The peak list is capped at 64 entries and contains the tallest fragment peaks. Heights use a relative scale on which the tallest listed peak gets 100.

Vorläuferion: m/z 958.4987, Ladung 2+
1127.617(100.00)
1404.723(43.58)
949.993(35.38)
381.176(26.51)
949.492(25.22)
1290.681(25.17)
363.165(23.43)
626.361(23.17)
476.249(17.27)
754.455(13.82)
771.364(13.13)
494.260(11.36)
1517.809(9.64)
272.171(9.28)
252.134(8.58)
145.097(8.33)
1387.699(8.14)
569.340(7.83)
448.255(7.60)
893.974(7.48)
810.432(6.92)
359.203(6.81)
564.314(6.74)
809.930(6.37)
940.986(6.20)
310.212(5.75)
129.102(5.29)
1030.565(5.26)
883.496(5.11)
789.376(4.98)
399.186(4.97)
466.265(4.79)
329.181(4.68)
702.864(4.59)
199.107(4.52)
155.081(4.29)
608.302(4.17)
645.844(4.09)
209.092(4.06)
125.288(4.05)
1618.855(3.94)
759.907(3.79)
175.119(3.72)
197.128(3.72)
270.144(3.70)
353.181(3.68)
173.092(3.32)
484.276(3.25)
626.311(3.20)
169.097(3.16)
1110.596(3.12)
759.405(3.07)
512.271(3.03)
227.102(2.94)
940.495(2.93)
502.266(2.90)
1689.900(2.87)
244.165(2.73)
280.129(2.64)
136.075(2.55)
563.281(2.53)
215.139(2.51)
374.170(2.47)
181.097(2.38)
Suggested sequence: EPATINYPFEKGPLSPR (prob. 0.99)
Mods: none; Calculated mass: 1914.9840 Da; Precursor mass error: -0.6 ppm; Intensity explained: 84%; Bonds covered: 15 of 16; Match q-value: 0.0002; Protein's organism: Homo sapiens; Precursor neutral mass: 1914.983 Da; Order taken from the database: P13-L14
Ions assigned:
1127.617(100.00) <y10>
1404.723(43.58) <y12>
949.993(35.38) <precursor-H2O++ isotope>
381.176(26.51) <b4-H2O>
949.492(25.22) <precursor-H2O++>
1290.681(25.17) <y11>
363.165(23.43) <none>
626.361(23.17) <y6>
476.249(17.27) <none>
754.455(13.82) <y7>
771.364(13.13) <b7-H2O>
494.260(11.36) <b5-H2O>
1517.809(9.64) <y13>
272.171(9.28) <y2>
252.134(8.58) <none>
145.097(8.33) <int. AT-CO>
1387.699(8.14) <y12-NH3>
569.340(7.83) <y5>
448.255(7.60) <none>
893.974(7.48) <y16++>
810.432(6.92) <y14++ isotope>
359.203(6.81) <y3>
564.314(6.74) <y10++>
809.930(6.37) <y14++>
940.986(6.20) <none>
310.212(5.75) <none>
129.102(5.29) <none>
1030.565(5.26) <y9>
883.496(5.11) <y8>
789.376(4.98) <b7>
399.186(4.97) <b4>
466.265(4.79) <none>
329.181(4.68) <int. TIN>
702.864(4.59) <y12++>
199.107(4.52) <a2>
155.081(4.29) <int. GP>
608.302(4.17) <b6-H2O>
645.844(4.09) <y11++>
209.092(4.06) <b2-H2O>
125.288(4.05) <none>
1618.855(3.94) <y14>
759.907(3.79) <y13++ isotope>
175.119(3.72) <y1>
197.128(3.72) <int. TI-H2O>
270.144(3.70) <a3>
353.181(3.68) <none>
173.092(3.32) <int. AT>
484.276(3.25) <a5>
626.311(3.20) <b6>
169.097(3.16) <int. PA>
1110.596(3.12) <y10-NH3>
759.405(3.07) <y13++>
512.271(3.03) <b5>
227.102(2.94) <b2>
940.495(2.93) <none>
502.266(2.90) <int. PFEK>
1689.900(2.87) <y15>
244.165(2.73) <none>
280.129(2.64) <b3-H2O>
136.075(2.55) <imm. Y>
563.281(2.53) <none>
215.139(2.51) <int. TI>
374.170(2.47) <int. PFE>
181.097(2.38) <none>

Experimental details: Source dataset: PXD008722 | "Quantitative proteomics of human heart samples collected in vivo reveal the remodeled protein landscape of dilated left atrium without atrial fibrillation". The sample was taken from Homo sapiens. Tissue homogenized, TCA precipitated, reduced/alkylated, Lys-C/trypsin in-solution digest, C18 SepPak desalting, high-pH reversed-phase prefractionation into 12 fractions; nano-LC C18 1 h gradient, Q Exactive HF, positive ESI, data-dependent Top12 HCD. Experimental condition: material: right atrium biopsy; clinical group: mitral valve regurgitation; fraction: 12. Digested with trypsin. Fragmentation method: HCD.